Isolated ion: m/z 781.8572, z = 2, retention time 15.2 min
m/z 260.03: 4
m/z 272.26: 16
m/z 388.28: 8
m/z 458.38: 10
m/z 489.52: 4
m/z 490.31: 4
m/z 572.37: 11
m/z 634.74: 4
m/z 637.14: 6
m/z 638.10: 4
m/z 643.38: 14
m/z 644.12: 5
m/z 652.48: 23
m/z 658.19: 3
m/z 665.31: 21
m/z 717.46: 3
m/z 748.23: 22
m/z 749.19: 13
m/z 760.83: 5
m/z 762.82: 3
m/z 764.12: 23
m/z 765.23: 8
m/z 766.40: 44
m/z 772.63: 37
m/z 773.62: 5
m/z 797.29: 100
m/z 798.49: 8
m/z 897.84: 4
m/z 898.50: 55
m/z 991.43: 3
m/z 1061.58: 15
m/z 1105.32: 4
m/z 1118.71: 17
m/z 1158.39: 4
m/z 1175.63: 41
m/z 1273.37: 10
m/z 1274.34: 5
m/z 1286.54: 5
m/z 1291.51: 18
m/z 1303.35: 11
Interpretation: C[Carbamidomethyl]VQGGYTPQNGEPR
Estimated confidence: almost certain, 99%
PTMs: carbamidomethylation on C1
Formula: C64H99N21O23S
Calculated mass: 1561.6943 Da
Backbone bonds with an ion: 9 of 13
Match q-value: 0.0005
Organism: Anaerotignum neopropionicum
Order not fixed by the main ion series: C1-V2, P8-Q9, G11-E12, P13-R14
What each peak is:
m/z 260.03: 4 "?"
m/z 272.26: 16 "y2"
m/z 388.28: 8 "b3"
m/z 458.38: 10 "y4"
m/z 489.52: 4 "?"
m/z 490.31: 4 "?"
m/z 572.37: 11 "y5"
m/z 634.74: 4 "?"
m/z 637.14: 6 "?"
m/z 638.10: 4 "?"
m/z 643.38: 14 "y12-H2O²⁺"
m/z 644.12: 5 "?"
m/z 652.48: 23 "y12²⁺"
m/z 658.19: 3 "?"
m/z 665.31: 21 "b6"
m/z 717.46: 3 "?"
m/z 748.23: 22 "?"
m/z 749.19: 13 "?"
m/z 760.83: 5 "?"
m/z 762.82: 3 "?"
m/z 764.12: 23 "?"
m/z 765.23: 8 "?"
m/z 766.40: 44 "b7"
m/z 772.63: 37 "parent-H2O²⁺"
m/z 773.62: 5 "?"
m/z 797.29: 100 "y7"
m/z 798.49: 8 "y7 13C"
m/z 897.84: 4 "?"
m/z 898.50: 55 "y8"
m/z 991.43: 3 "b9"
m/z 1061.58: 15 "y9"
m/z 1105.32: 4 "?"
m/z 1118.71: 17 "y10"
m/z 1158.39: 4 "?"
m/z 1175.63: 41 "y11"
m/z 1273.37: 10 "?"
m/z 1274.34: 5 "?"
m/z 1286.54: 5 "?"
m/z 1291.51: 18 "b12"
m/z 1303.35: 11 "?"

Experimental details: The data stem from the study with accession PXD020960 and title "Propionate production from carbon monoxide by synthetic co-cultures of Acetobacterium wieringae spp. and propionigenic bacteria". The study's record names Acetobacterium wieringae and Anaerotignum neopropionicum DSM 3847. Sample conditions: strain: Acetobacterium wieringae strain JM + Anaerotignum neopropionicum DSM 3847; material: cell pellet; treatment: carbon monoxide with 20 mM acetate; medium: basal medium with 1 mM formate, 0.1 g/L yeast extract, 20 mM acetate, CO/N2/CO2 (50:30:20) headspace; time: day 15; extract: SDS lysate, in-gel trypsin digest; fraction: gel slice 3. Digestion of the proteins employed trypsin. Fragment spectra were generated by CID and measured on LTQ Orbitrap. Fragment m/z values are accurate only to about 0.5.